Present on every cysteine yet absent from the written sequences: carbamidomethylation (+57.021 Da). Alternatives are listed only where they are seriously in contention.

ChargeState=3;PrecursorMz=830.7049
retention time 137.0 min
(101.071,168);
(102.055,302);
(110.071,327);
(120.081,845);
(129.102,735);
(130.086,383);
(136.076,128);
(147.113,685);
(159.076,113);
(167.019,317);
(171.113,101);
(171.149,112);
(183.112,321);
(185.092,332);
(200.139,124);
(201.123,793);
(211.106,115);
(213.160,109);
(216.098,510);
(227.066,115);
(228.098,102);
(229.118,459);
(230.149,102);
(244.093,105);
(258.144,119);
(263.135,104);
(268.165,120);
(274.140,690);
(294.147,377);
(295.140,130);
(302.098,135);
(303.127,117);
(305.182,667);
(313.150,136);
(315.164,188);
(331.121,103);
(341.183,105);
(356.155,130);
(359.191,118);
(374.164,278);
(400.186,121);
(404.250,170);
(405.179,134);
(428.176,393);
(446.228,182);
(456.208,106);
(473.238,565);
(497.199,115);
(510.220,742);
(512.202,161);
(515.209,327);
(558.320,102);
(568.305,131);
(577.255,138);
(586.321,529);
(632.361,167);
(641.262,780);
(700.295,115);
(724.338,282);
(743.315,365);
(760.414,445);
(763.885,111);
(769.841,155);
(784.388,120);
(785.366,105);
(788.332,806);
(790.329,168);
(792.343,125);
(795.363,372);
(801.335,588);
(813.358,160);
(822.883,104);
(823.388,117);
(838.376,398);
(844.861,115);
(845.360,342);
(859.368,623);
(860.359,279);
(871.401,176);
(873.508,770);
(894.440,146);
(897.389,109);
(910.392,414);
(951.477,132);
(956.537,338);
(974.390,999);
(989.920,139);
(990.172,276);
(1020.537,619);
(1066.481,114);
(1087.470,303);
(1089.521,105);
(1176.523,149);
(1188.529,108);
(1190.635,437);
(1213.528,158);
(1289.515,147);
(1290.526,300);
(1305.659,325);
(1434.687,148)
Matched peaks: 147.113 (y1 +K) | 294.147 (y2 +M(ox)) | 510.220 (y4 +SE) | 641.262 (y5 +M) | 788.332 (y6 +F) | 859.368 (y7 +A) | 974.390 (y8 +D) | 1087.470 (y9 +L) | 1289.515 (y11 +DS) | 801.335 (y14++ +PSQ) | 844.861 (y15++ +S) | 159.076 (b2 +AS) | 374.164 (b4 +SQ) | 473.238 (b5 +V) | 586.321 (b6 +L) | 129.102 (y1-H2O) | 130.086 (y1-NH3) | 230.149 (y2-CH4SO) | 359.191 (y3-CH4SO) | 405.179 (y3-H2O) | 795.363 (y7-CH4SO) | 910.392 (y8-CH4SO) | 700.295 (y12-H2O++) | 792.343 (y14-H2O++) | 228.098 (b3-H2O) | 356.155 (b4-H2O) | 456.208 (b5-NH3) | 568.305 (b6-H2O) | 784.388 (b8-H2O) | 785.366 (b8-NH3) | 871.401 (b9-H2O) | 558.320 (a6) | 295.140 (internal-PSQ-H2O) | 303.127 (internal-SSQ) | 313.150 (internal-PSQ) | 315.164 (internal-SQV) | 331.121 (internal-SQD) | 428.176 (internal-PSQD) | 515.209 (internal-PSQDS) | 101.071 (imm Q) | 102.055 (imm E) | 120.081 (imm F)
Rank 1: ASSQVLSESPSQDSLDAFMSEM(ox)K 0.99
Mods: oxidation on M22
Chemical formula: C102H164N26O42S2
Calculated monoisotopic mass: 2489.0938 Da
Precursor mass error: -0.4 ppm
Explained intensity: 49%
Protein match: Kanadaptin (SLC4A1AP, Q9BWU0)
Position in protein: 468-490
Taxon: Homo sapiens

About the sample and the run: The material is from Homo sapiens. Sample details: method: Q Exactive, LC-MS/MS. The sample was digested using trypsin. Fragmentation was carried out by HCD.